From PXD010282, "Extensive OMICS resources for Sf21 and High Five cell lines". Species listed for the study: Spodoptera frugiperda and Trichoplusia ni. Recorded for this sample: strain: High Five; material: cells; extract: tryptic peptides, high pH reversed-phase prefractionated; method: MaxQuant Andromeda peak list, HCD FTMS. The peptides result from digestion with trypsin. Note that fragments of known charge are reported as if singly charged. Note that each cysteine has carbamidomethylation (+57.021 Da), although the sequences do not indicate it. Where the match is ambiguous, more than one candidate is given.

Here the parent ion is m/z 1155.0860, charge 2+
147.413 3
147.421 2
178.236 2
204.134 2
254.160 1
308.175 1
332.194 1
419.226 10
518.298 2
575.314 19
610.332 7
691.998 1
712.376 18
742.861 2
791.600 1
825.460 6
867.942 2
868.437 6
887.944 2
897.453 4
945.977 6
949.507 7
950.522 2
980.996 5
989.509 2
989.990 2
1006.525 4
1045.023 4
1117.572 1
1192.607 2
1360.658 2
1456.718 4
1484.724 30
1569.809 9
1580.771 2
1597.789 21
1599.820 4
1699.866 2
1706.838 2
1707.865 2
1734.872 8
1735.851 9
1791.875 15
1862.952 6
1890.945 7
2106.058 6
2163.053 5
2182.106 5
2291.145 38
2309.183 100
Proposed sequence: RPINEPLEGWYEIHGVSQGK
Assignment confidence: very high
Formula: C104H157N29O31; Monoisotopic mass: 2308.1600 Da; Error: -1.1 ppm; Intensity explained: 80%; Backbone bonds with an ion: 13 of 19; Taxon: Trichoplusia ni
Annotation: 204.134 [y2]; 254.160 [b2]; 308.175 [int IHG]; 332.194 [y3]; 419.226 [y4]; 518.298 [y5]; 575.314 [y6]; 610.332 [b5]; 712.376 [y7]; 742.861 [b12(2+)]; 825.460 [y8]; 867.942 [b14(2+)]; 887.944 [b15-NH3(2+)]; 945.977 [b16(2+)]; 949.507 [b8]; 980.996 [b17-NH3(2+)]; 989.509 [b17(2+)]; 1006.525 [b9]; 1045.023 [b18-NH3(2+)]; 1117.572 [y10]; 1192.607 [b10]; 1360.658 [y12]; 1456.718 [a12]; 1484.724 [b12]; 1569.809 [a13]; 1580.771 [b13-NH3]; 1597.789 [b13]; 1699.866 [y15]; 1734.872 [b14]; 1791.875 [b15]; 1862.952 [a16]; 1890.945 [b16]; 2106.058 [b18]; 2163.053 [b19]; 2309.183 [parent]